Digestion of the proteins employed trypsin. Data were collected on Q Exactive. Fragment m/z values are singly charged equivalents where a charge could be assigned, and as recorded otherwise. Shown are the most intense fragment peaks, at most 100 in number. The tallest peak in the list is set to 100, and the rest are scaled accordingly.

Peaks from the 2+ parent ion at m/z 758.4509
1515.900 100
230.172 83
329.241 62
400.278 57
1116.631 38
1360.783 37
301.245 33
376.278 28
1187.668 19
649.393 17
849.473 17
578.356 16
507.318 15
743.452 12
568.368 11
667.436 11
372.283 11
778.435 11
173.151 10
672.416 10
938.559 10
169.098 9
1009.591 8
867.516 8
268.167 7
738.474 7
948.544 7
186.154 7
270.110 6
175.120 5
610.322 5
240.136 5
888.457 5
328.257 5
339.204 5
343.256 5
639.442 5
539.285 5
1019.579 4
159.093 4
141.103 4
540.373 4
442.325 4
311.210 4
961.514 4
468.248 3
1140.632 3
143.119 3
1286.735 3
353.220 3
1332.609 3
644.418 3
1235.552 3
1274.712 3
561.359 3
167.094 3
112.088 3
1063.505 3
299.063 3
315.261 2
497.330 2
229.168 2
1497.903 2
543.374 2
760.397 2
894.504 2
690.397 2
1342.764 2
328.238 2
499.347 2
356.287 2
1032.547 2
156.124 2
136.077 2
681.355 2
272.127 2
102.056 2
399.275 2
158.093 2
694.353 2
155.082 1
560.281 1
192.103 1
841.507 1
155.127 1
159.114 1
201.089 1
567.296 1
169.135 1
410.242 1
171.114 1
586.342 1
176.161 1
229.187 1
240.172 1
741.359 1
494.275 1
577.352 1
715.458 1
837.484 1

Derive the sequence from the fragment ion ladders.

The precursor ion at m/z 758.4509 carries charge 2+, so its neutral mass is 1514.887 Da.

Series: y; read from: C-terminus; start: water plus a proton (19.018):
y1 376.278: +357.260 = K(+229.16)
y2 507.318: +131.040 = M
y3 578.356: +71.038 = A
y4 649.393: +71.037 = A
y5 778.435: +129.042 = E
y6 849.473: +71.038 = A
y7 948.544: +99.071 = V
y8 1019.579: +71.035 = A
y9 1116.631: +97.052 = P
y10 1187.668: +71.037 = A
Gap from the last y ion to MH+: 328.23 = V with the terminal +229.16

b ladder, starting at 1.007 for a proton, read from the N-terminus:
b1 329.241: +328.234 = V with the terminal +229.16
b2 400.278: +71.037 = A
b3 497.330: +97.052 = P
b4 568.368: +71.038 = A
b5 667.436: +99.068 = V
b6 738.474: +71.038 = A
b7 867.516: +129.042 = E
b8 938.559: +71.043 = A
b9 1009.591: +71.032 = A
b10 1140.632: +131.041 = M
From the last b ion to the whole peptide (MH+ - H2O): 357.25 = K(+229.16)

For the matched peptide, [TMT6plex]-VAPAVAEAAMK[TMT6plex], the calculated mass is 1514.890 Da.

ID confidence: 0.99
Peak annotations: 102.056 [immonium E] | 141.103 [int(AP-CO)] | 143.119 [int(AV-CO)] | 169.098 [int(AP)] | 171.114 [int(AV)] | 201.089 [int(AE)] | 230.172 [intact tag] | 240.136 [int(APA)] | 268.167 [int(PAV)] | 272.127 [int(AEA)] | 301.245 [a1] | 329.241 [b1] | 339.204 [int(APAV)] | 372.283 [a2] | 376.278 [y1] | 400.278 [b2] | 468.248 [int(PAVAE)] | 497.330 [b3] | 507.318 [y2] | 539.285 [int(PAVAEA)] | 540.373 [a4] | 568.368 [b4] | 578.356 [y3] | 639.442 [a5] | 649.393 [y4] | 667.436 [b5] | 738.474 [b6] | 778.435 [y5] | 849.473 [y6] | 867.516 [b7] | 938.559 [b8] | 948.544 [y7] | 1009.591 [b9] | 1019.579 [y8] | 1116.631 [y9] | 1140.632 [b10] | 1187.668 [y10] | 1515.900 [prec]